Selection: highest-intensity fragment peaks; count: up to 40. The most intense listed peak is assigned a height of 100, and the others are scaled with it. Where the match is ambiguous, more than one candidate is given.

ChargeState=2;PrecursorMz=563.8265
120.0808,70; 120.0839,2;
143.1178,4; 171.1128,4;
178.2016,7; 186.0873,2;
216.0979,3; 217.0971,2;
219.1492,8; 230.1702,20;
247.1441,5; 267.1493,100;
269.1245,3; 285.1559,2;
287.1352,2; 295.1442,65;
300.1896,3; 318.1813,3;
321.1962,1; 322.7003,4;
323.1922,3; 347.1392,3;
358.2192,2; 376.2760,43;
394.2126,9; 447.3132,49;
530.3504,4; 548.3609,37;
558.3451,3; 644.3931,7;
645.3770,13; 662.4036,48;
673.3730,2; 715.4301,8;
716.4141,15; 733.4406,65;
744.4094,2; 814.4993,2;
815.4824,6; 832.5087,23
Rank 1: FFVANTAK(+229.16) [99%]
PTMs: a TMT 6/10/11-plex tag on K8
Molecular formula: C51[13C]4H84N11[15N]O13
Calculated mass: 1125.6385 Da
Mass error: -0.1 ppm
Matched intensity: 96%
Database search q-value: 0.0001
From protein: Succinate--CoA ligase [GDP-forming] subunit beta, mitochondrial (Suclg2, Q9Z2I8)
Position in protein: 60-67
Order not shown by the fragments: none
Fragment annotation:
y1 +K(+229.16) 376.2760
y2 +A 447.3132
y3 +T 548.3609
y4 +N 662.4036
y5 +A 733.4406
y6 +V 832.5087
b2 +FF 295.1442
b3 +V 394.2126
y3-H2O 530.3504
y4-H2O 644.3931
y4-NH3 645.3770
y4-H2O++ 322.7003
y4-NH3++ 323.1922
y5-H2O 715.4301
y5-NH3 716.4141
y5-H2O++ 358.2192
y6-H2O 814.4993
y6-NH3 815.4824
a2 267.1493
internal-VA-CO 143.1178
internal-VA 171.1128
internal-AN 186.0873
internal-NT 216.0979
internal-FV-CO 219.1492
internal-FV 247.1441
internal-ANT-H2O 269.1245
internal-VAN 285.1559
internal-ANT 287.1352
internal-FVA 318.1813
immonium F 120.0808
whole tag 230.1702

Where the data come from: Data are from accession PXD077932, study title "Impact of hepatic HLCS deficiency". Taxon: Mus musculus. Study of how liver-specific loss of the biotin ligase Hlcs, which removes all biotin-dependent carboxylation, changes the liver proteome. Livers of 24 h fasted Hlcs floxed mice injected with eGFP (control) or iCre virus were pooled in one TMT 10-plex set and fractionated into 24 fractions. Proteolysis: trypsin. The instrument in this experiment was Orbitrap Fusion Lumos; ions were fragmented by HCD.